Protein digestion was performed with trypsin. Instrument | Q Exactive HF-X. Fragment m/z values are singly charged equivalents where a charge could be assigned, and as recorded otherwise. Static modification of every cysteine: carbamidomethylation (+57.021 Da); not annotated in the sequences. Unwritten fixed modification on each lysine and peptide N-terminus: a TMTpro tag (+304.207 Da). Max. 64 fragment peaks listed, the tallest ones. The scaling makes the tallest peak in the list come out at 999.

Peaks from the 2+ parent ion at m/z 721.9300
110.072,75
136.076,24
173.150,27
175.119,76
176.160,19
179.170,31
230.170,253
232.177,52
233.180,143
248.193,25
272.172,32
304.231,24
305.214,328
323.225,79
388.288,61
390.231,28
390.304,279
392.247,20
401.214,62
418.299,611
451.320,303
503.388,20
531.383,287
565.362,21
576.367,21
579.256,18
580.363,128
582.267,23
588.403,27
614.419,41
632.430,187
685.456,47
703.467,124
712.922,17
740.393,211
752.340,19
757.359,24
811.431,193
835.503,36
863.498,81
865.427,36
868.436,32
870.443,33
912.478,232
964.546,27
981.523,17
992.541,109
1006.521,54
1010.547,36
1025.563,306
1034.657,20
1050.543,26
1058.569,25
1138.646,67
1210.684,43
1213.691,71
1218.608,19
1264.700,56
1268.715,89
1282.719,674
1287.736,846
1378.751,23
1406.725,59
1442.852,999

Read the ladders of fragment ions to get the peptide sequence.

Precursor m/z = 721.9300, charge = 2+, neutral mass = 1441.845 Da.

y ions: C-terminus first, starting mass water plus a proton (19.018):
y1 451.320: +432.302 = K(+304.21)
y2 580.363: +129.043 = E
y3 740.393: +160.030 = C(+57.02)
y4 811.431: +71.038 = A
y5 912.478: +101.047 = T
y6 1025.563: +113.085 = L/I
End of the y ladder to MH+: 417.29 = L/I with the terminal +304.21

b ladder from the N-terminus, baseline proton = 1.007:
b1 418.299: +417.292 = L/I with the terminal +304.21
b2 531.383: +113.084 = L/I
b3 632.430: +101.047 = T
b4 703.467: +71.037 = A
b5 863.498: +160.031 = C(+57.02)
b6 992.541: +129.043 = E
Gap between the last b ion and the whole peptide (MH+, less water): 432.30 = K(+304.21)

The matched peptide reads ILTACEK and has a calculated mass of 1441.846 Da. Note that the steps do not separate L from I.

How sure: confident
Peak identities: {"intact tag": 305.214, "a1": 390.304, "b1": 418.299, "y1": 451.320, "a2": 503.388, "b2": 531.383, "y2": 580.363, "b3-18": 614.419, "b3": 632.430, "b4-18": 685.456, "b4": 703.467, "precursor-18^2": 712.922, "y3": 740.393, "y4": 811.431, "a5": 835.503, "b5": 863.498, "y5": 912.478, "a6": 964.546, "b6": 992.541, "y6": 1025.563, "precursor": 1442.852}